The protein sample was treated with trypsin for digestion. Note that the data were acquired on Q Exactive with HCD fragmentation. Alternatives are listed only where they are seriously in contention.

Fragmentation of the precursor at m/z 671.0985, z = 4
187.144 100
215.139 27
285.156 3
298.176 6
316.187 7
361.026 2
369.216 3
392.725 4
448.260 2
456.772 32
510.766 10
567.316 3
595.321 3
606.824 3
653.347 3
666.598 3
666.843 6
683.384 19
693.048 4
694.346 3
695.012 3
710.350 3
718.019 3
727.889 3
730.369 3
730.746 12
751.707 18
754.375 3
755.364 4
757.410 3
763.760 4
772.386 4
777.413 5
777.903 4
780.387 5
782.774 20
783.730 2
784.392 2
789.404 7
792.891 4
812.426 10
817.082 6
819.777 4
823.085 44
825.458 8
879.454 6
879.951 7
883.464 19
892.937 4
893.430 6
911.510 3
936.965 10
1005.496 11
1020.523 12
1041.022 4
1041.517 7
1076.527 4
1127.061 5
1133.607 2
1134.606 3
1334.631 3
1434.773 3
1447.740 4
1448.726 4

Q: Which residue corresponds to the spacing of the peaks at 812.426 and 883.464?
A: Delta = 71.038; match: alanine (A) (residue mass 71.037).

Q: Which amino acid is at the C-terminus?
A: Lysine [K].

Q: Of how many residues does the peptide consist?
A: Length: 25 residues.

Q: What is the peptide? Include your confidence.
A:
* TITLTAAHDGFTFTALHAEPEGPRK 99%

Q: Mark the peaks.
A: a2 at 187.144; y23^3+ at 823.085; b2 at 215.139; y6 at 683.384; y8 at 883.464; y21^3+ at 751.707; y9 at 1020.523; y18^2+ at 1005.496; y17^2+ at 936.965; y9^2+ at 510.766; y7 at 812.426; y16^2+ M+1 at 879.951; y19^2+ M+1 at 1041.517; y22^3+ at 789.404; b3 at 316.187; b3-H2O at 298.176; prec-NH3^4+ at 666.843; y16^2+ at 879.454; y14^2+ at 777.413; y21^2+ at 1127.061; y20^2+ at 1076.527; y19^2+ at 1041.022; y5-NH3^2+ at 285.156; y19^3+ at 694.346; y20^3+ at 718.019; prec-H2O^4+ at 666.598; y12^2+ at 653.347; b14-H2O^2+ at 730.369; y10 M+1 at 1134.606; y10 at 1133.607

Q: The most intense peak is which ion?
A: The peak at m/z 187.144 is assigned to a2, which represents the first 2 residues (TI), charge 1+, minus CO.

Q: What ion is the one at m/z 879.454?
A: mz=879.454; ion=y16^2+; description=the last 16 residues (GFTFTALHAEPEGPRK), charge 2+

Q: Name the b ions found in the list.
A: b2 and b3.

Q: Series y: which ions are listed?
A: y6, y7, y8, y9, y10, y12, y14, y16, y17, y18, y19, y20, y21, y22 and y23.